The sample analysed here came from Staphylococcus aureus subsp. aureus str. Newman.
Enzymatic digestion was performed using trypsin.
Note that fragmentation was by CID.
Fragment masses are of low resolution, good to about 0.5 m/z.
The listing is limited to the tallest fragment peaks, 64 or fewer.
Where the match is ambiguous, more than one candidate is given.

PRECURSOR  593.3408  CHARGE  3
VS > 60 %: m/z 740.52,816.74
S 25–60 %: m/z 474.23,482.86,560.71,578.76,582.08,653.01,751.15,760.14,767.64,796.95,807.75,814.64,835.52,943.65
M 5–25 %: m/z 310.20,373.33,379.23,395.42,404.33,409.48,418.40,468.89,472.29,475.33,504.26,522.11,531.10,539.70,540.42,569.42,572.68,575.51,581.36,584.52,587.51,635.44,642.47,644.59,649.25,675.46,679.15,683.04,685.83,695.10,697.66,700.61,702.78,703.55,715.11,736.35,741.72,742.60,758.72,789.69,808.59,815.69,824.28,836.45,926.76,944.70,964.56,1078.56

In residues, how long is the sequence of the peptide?
15 residues long.

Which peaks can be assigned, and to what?
373.33 y_3, 587.51 y_5, 700.61 y_6, 814.64 y_7, 943.65 y_8, 472.29 y_8++, 522.11 y_9++, 789.69 y_13++, 736.35 b_6, 835.52 b_7, 418.40 b_7++, 964.56 b_8, 482.86 b_8++, 1078.56 b_9, 653.01 b_11++, 703.55 b_12++, 760.14 b_13++, 816.74 b_14++, 409.48 b_7-H2O++, 751.15 b_13-H2O++, 807.75 b_14-H2O++, 815.69 y_7 iso1, 836.45 b_7 iso1, 944.70 y_8 iso1

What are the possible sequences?
SIRYESVENLLTLIK (very high)